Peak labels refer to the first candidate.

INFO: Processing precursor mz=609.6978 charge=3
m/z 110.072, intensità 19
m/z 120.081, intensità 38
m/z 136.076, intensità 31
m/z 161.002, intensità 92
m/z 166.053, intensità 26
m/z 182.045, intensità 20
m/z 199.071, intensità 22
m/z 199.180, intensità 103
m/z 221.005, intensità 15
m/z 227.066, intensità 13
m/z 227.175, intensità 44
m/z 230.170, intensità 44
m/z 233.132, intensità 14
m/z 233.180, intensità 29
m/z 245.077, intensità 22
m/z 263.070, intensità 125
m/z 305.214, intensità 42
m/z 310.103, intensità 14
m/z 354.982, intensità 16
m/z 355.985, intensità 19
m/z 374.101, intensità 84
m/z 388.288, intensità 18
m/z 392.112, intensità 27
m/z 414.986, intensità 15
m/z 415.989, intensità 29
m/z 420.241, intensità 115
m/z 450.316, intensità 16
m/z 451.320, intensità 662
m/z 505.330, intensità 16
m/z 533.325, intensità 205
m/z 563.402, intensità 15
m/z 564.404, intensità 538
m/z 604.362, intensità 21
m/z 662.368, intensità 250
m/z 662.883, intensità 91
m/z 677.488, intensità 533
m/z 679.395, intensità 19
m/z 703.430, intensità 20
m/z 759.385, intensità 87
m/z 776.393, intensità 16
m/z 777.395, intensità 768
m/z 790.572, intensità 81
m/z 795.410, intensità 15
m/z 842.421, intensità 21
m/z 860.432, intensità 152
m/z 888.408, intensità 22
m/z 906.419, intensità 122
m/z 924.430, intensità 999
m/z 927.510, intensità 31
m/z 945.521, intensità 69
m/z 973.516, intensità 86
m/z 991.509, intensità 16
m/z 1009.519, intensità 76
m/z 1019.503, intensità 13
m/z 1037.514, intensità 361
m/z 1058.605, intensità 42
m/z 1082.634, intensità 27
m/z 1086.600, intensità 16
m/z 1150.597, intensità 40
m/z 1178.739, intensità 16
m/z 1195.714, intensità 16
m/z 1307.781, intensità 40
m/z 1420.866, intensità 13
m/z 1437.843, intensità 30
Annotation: 451.320 = y1, 564.404 = y2, 677.488 = y3, 790.572 = y4, 420.241 = b1, 533.325 = b2, 662.368 = b3, 777.395 = b4, 924.430 = b5, 1037.514 = b6, 1150.597 = b7, 759.385 = b4-H2O, 860.432 = b5-CH4SO, 906.419 = b5-H2O, 973.516 = b6-CH4SO, 1019.503 = b6-H2O, 1086.600 = b7-CH4SO, 505.330 = a2, 1009.519 = a6, 199.180 = int. LI-CO, 227.066 = int. ED-H2O, 227.175 = int. LI, 245.077 = int. ED, 263.070 = int. DM[Oxidation], 374.101 = int. EDM[Oxidation]-H2O, 392.112 = int. EDM[Oxidation], 305.214 = intact tag
Candidate sequences:
1. [TMTpro]-DLEDM[Oxidation]LILIK[TMTpro], confident, 99%
Mods: a TMTpro tag on the N-terminus, oxidation on M5 and a TMTpro tag on K10; Elemental formula: C70[13C]14H145N13[15N]4O24S; Theoretical neutral mass: 1826.0720 Da; Cleavages seen: 9 of 9; Protein's organism: Python bivittatus; Residues the ladder does not order: none

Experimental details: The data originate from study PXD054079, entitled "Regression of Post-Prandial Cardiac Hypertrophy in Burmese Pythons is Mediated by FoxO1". Sample source (organism): Python bivittatus. The digest was prepared with trypsin. Note that the instrument was Q Exactive HF-X. Where isotope peaks gave a fragment's charge, it was converted to its singly charged m/z.